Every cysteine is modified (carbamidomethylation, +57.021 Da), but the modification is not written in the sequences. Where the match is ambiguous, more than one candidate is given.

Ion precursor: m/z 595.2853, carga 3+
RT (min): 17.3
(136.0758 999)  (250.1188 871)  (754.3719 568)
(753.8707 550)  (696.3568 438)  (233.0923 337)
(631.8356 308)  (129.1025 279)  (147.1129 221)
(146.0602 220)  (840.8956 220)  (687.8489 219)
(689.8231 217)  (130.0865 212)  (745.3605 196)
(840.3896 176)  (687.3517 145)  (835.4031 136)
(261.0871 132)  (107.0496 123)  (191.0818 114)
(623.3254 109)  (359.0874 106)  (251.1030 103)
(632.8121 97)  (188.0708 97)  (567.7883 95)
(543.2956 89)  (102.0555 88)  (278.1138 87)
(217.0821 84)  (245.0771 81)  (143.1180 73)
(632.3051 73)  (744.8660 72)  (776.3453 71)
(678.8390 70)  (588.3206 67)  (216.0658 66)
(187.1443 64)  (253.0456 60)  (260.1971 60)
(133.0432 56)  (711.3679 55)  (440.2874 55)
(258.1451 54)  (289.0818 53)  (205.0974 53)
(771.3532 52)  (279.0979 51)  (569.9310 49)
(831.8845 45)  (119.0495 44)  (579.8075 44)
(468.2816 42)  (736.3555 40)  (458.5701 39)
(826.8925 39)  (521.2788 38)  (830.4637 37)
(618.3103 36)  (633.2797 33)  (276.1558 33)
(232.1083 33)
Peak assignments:
y1 +K 147.11
y2 +L 260.20
y4 +TC 521.28
y10 2+ 588.32
y11 2+ +S 631.84
y12 2+ +E 696.36
y13 2+ +D 753.87
y14 2+ +Y 835.40
b2 +NY 278.11
y1-H2O 129.10
y1-NH3 130.09
y10-NH3 2+ 579.81
y11-NH3 2+ 623.33
y12-H2O 2+ 687.35
y12-NH3 2+ 687.85
y13-H2O 2+ 744.87
y13-NH3 2+ 745.36
y14-NH3 2+ 826.89
b2-NH3 261.09
a2 250.12
int(ES) 217.08
int(DE) 245.08
int(YD-CO) 251.10
int(YD) 279.10
imm. E 102.06
imm. C(cam) 133.04
imm. Y 136.08
y13 2+ isotope 754.37
Peptide: NYDESGSPRRTTCLK
How sure: 99%
Lower-ranked matches: n/a
Mass error: +1.2 ppm
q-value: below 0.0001

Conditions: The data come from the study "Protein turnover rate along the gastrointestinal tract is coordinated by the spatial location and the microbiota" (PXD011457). The sample material stems from Mus musculus. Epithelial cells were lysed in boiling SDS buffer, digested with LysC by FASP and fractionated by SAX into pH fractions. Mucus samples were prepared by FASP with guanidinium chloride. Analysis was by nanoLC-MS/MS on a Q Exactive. MS/MS fragmentation: HCD.